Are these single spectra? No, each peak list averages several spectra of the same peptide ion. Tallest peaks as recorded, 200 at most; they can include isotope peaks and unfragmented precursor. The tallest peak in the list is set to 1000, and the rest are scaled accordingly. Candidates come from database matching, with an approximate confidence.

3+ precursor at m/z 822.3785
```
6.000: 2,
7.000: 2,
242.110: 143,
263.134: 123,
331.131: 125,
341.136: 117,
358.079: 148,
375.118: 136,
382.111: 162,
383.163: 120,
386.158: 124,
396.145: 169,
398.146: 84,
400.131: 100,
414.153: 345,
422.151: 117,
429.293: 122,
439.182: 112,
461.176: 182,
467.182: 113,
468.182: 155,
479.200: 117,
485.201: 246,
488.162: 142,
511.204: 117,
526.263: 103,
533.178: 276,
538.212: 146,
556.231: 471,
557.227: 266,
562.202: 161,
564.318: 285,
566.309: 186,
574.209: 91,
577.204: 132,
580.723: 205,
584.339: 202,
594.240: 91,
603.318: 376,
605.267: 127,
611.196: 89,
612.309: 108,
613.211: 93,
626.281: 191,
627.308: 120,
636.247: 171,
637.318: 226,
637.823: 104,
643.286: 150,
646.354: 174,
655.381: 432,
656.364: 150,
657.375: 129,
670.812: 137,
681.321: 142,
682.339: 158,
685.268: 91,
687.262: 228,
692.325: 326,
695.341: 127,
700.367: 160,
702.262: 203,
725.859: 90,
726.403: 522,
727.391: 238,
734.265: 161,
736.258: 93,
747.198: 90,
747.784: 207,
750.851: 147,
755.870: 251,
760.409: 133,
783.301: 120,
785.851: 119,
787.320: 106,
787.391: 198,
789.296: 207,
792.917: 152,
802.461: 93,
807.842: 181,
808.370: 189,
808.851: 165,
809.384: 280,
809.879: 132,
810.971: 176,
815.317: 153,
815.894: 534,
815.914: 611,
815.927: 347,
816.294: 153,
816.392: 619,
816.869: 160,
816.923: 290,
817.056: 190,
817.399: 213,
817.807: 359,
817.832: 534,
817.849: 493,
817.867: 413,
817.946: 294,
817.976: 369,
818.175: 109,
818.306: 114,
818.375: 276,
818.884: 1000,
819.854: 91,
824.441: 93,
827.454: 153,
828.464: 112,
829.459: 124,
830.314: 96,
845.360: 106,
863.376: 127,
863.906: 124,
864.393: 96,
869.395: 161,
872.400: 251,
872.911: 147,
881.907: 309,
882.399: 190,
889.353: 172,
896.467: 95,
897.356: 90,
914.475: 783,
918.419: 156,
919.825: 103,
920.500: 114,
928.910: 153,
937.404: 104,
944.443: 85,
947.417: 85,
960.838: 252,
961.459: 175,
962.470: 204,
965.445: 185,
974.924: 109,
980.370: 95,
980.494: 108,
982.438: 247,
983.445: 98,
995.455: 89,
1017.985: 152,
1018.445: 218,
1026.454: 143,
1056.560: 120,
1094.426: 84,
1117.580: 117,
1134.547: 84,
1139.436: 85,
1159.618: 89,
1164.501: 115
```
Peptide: Q[Deamidated]SQSAAMQNGTSGGSSASTAAPVSGPK
Conf.: tentative
Competing matches: QSQSAAMQN[Deamidated]GTSGGSSASTAAPVSGPK - speculative; QSQSAAMQ[Deamidated]NGTSGGSSASTAAPVSGPK - speculative; QSQ[Deamidated]SAAMQNGTSGGSSASTAAPVSGPK - speculative
Same sequence; the site is what is uncertain.
Peaks accounted for (top candidate): 242.110 -> internal-SGP, 414.153 -> b4-H2O, 485.201 -> b5-H2O, 556.231 -> b6-H2O, 557.227 -> b6-H2O isotope, 566.309 -> y6-H2O, 584.339 -> y6, 637.318 -> y15++, 637.823 -> y15++ isotope, 655.381 -> y7, 687.262 -> b7-H2O, 726.403 -> y8, 750.851 -> y18-H2O++, 808.370 -> y19-NH3++, 815.317 -> b8-H2O, 816.294 -> b8-NH3, 816.392 -> parent-H2O+++, 816.869 -> y19++, 827.454 -> y9, 828.464 -> y9 isotope, 872.400 -> y20-NH3++, 872.911 -> y20-NH3++ isotope, 896.467 -> y10-H2O, 914.475 -> y10, 937.404 -> y21-H2O++, 1159.618 -> y13

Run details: This one is from Zea mays. Peptide fragmentation: CID.